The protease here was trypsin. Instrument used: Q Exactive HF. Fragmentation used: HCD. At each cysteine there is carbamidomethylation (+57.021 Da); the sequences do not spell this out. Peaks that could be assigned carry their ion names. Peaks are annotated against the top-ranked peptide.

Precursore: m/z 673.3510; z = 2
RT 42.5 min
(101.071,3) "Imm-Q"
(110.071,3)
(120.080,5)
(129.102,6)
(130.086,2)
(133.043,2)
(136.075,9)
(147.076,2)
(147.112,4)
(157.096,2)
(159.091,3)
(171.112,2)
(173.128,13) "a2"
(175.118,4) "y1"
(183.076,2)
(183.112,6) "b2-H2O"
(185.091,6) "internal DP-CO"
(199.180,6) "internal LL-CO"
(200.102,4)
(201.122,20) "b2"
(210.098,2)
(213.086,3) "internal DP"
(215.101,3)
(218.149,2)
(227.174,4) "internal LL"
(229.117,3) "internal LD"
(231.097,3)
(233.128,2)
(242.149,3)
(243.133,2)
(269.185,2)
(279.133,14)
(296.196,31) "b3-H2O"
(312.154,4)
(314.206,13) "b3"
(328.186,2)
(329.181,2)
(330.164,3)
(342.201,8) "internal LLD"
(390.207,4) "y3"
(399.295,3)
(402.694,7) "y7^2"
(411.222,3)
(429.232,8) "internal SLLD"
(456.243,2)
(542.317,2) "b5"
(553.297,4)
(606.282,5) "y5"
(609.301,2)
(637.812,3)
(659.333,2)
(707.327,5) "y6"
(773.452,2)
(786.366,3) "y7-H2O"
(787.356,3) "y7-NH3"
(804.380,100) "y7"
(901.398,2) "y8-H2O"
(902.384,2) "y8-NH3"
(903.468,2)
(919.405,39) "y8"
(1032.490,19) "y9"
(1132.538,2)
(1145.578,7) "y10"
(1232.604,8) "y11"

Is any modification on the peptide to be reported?
No modifications to list.

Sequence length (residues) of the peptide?
Peptide length = 12 residues.

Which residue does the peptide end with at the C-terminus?
Arginine, symbol R.

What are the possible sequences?
ISLLDPTSESQR, probability 99%

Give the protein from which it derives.
Uncharacterized protein YMR196W-like isoform X1 (LOC116293963, A0A6P8HXD4, Actinia tenebrosa), residues 736 to 747.

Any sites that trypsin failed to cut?
None present.